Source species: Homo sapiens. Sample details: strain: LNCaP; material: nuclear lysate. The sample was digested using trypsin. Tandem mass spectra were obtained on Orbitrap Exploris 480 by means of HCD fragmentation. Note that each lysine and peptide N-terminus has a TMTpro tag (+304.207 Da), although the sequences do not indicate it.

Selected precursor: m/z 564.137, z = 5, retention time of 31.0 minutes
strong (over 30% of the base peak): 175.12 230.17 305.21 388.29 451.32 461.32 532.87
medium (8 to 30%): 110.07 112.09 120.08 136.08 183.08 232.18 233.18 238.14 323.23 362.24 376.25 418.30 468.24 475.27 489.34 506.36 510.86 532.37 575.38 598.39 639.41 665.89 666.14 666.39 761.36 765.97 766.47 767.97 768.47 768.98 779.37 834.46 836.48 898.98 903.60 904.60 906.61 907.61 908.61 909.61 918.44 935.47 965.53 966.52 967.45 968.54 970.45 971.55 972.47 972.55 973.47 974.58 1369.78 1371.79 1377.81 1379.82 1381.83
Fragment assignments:
mz,ion
175.12,y1 +R
475.27,y4 +SGR
238.14,y4^2
935.47,y8
468.24,y8^2
834.46,y12^2
898.98,y13^2 +E
376.25,b1 +A
489.34,b2 +I
461.32,b3^2 +K
510.86,b4^2 +V
575.38,b5^2 +E
639.41,b6^2 +Q
918.44,y8-NH3
112.09,R-NH3 immonium
120.08,F immonium
305.21,tag ion
Putative IDs:
#1 AIKVEQATKPSFESGRR (near certain)
Share of listed intensity explained: 30% | Backbone bonds with an ion: 9 of 16 | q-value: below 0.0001 | Source protein: RNA-binding motif protein, X chromosome (RBMX, P38159) | Species: Homo sapiens | Order not shown by the fragments: A7-K9, P10-E13, S14-R16